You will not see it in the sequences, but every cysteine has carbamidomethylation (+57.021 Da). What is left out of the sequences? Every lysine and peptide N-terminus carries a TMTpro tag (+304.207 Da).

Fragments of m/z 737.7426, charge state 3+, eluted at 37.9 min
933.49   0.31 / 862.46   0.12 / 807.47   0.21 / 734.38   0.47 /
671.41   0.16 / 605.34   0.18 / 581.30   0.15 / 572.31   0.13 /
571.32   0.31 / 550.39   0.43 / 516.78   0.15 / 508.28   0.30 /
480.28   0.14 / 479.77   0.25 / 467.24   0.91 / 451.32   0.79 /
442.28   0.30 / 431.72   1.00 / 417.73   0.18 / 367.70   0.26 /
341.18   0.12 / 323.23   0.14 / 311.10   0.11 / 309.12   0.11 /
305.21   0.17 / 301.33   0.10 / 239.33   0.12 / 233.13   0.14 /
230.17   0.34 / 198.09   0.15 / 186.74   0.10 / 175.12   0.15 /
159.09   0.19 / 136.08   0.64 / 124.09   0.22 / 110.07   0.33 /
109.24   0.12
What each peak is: 110.07 [immonium H], 136.08 [immonium Y], 159.09 [immonium W], 305.21 [tag ion], 367.70 [b3++], 431.72 [b4++], 442.28 [b1], 451.32 [y1], 467.24 [b5++], 516.78 [b6++], 550.39 [y2], 581.30 [b7++], 605.34 [b2], 734.38 [b3], 933.49 [b5]
Proposed sequence: HYEQAVEQSVWVK, probability 99%
Elemental formula: C89[13C]14H157N21[15N]4O28
Monoisotopic mass: 2210.1981 Da
Precursor error: +3.6 ppm
Share of listed intensity explained: 63%
Precursor neutral mass: 2210.206 Da
Stretches of unproven order: Q8-W11

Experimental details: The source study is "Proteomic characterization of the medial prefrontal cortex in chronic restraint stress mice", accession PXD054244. Organism: Mus musculus. Sample conditions: material: medial prefrontal cortex. Peptides were produced with trypsin as the protease. The mass spectrometer was Orbitrap Fusion Lumos.